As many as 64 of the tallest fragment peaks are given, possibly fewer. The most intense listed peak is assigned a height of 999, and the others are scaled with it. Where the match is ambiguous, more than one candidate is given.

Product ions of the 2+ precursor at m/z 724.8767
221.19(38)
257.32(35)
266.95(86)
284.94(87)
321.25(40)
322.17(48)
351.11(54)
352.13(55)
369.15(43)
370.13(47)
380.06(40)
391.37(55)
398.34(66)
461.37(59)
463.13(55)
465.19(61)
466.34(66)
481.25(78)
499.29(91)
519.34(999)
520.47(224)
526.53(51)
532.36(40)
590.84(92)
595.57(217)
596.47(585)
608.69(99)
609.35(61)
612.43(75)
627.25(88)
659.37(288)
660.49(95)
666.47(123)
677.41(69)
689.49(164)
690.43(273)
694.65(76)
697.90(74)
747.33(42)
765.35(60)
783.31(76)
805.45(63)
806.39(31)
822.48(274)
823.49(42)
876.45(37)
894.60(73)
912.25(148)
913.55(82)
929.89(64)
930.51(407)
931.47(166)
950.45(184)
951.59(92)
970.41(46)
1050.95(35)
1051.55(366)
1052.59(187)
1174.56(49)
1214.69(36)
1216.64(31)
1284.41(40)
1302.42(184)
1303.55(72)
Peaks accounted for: y4 519.34; y5 666.47; y7 822.48; y8 950.45; y9 1051.55; b3 398.34; b4 499.29; b5 627.25; b7 783.31; b8 930.51; b10 1174.56; y7-NH3 805.45; b4-H2O 481.25; b5-H2O 609.35; b7-H2O 765.35; b8-NH3 913.55; y4 M+1 520.47; y7-NH3 M+1 806.39; y7 M+1 823.49; b8 M+1 931.47; y8 M+1 951.59; y9 M+1 1052.59
Suggested sequence: (ac)-ELLTQVGM(ox)PFQK - more likely than not, 75%

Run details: Sample origin: Bacillus subtilis subsp. subtilis str. 168. Recorded for this sample: strain: 168; material: cells; medium: LB; extract: anti-FLAG affinity pull-down, in-gel tryptic digest. Digestion was done with trypsin. Instrument of acquisition: Q Exactive Plus. MS2 resolution: low (0.5 m/z tolerance).